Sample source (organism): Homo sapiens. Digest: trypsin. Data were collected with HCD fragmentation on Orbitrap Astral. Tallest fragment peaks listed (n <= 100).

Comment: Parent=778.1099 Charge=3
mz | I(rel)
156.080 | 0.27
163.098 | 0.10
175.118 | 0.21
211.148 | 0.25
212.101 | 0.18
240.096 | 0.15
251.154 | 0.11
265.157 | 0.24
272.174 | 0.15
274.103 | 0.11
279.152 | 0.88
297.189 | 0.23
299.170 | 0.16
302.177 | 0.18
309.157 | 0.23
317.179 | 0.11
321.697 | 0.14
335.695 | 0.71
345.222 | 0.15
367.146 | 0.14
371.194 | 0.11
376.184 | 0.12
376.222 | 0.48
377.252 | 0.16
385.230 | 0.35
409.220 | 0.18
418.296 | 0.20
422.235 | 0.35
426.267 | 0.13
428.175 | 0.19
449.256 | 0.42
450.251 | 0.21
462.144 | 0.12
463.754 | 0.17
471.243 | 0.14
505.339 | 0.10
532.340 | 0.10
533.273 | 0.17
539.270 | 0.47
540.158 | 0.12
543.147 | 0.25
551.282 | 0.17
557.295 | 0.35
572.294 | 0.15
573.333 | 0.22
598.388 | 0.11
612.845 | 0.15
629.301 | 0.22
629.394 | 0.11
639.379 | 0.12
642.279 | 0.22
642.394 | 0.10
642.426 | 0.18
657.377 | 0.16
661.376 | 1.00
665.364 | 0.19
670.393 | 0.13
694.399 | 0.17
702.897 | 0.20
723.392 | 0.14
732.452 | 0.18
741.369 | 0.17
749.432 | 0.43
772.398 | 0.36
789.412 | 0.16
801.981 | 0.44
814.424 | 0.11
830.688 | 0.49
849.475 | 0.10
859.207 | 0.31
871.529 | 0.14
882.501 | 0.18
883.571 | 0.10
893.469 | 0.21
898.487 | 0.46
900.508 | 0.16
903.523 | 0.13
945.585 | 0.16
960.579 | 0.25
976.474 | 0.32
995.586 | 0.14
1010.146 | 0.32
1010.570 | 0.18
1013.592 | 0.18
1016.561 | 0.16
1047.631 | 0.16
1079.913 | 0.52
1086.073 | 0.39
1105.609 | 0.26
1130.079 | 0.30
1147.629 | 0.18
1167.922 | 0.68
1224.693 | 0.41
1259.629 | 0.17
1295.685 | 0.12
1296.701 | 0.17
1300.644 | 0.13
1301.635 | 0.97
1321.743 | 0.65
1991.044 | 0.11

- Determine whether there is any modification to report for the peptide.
  Yes, list a TMTpro tag on the N-terminus and deamidation on N1.

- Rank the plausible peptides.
  [TMTpro]-N[Deamidated]HLVEIPPNLPSSLVELR
Estimated probability: 98%

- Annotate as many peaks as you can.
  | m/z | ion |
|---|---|
| 175.118 | y1 |
| 629.394 | y5 |
| 900.508 | y8 |
| 1013.592 | y9 |
| 1224.693 | y11 |
| 612.845 | y11^2+ |
| 1321.743 | y12 |
| 661.376 | y12^2+ |
| 557.295 | b2 |
| 279.152 | b2^2+ |
| 670.393 | b3 |
| 335.695 | b3^2+ |
| 385.230 | b4^2+ |
| 898.487 | b5 |
| 882.501 | y8-H2O |
| 995.586 | y9-H2O |
| 376.222 | b4-H2O^2+ |
| 642.394 | a3 |
| 422.235 | int(IPPN) |

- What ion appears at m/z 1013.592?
  m/z 1013.592 is identified as y9, representing the last 9 residues (LPSSLVELR), charge 1+.

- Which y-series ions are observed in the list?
  y1, y5, y8, y9, y11 and y12.

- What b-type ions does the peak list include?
  b2, b3, b4 and b5.